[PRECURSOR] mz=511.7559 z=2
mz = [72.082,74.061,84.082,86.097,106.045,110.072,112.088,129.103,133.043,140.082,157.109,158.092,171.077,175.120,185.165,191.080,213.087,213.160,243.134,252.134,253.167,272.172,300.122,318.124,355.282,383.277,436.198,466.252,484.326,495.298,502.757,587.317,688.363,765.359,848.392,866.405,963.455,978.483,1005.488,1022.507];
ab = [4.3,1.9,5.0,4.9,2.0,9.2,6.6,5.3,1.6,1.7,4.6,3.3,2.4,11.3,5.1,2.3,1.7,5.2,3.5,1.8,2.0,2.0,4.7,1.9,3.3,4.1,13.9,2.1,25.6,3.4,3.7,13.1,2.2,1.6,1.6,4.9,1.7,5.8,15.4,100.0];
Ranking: {"RTLTDTC(cam)R": "near certain, 99%"}
Modifications: carbamidomethylation on C7
Error: -0.2 ppm
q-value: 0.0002
From protein: Metal-dependent hydrolase (SRIMR7_06975, A0ABY3YVN9)
Protein positions: 220-227
Taxon: Streptomyces rimosus
Observed mass: 1021.497 Da
Order not shown by the fragments: L3-D5
Peak labels: 74.06: imm T, 86.10: imm L/I, 112.09: imm R-17, 133.04: imm C(cam), 157.11: y1-18, 158.09: y1-17, 175.12: y1, 318.12: y2-17, 436.20: y3, 502.76: precursor-18^2, 587.32: b5, 688.36: b6, 765.36: y6, 848.39: b7, 866.41: y7, 1022.51: precursor

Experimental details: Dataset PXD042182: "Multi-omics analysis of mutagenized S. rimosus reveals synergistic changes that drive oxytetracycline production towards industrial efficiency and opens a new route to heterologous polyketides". Sample organism: Streptomyces rimosus subsp. rimosus. Recorded for this sample: material: cells. The peptides result from digestion with trypsin. Source instrument: Q Exactive HF. Fragments with a clear isotope pattern were recalculated as singly charged ions.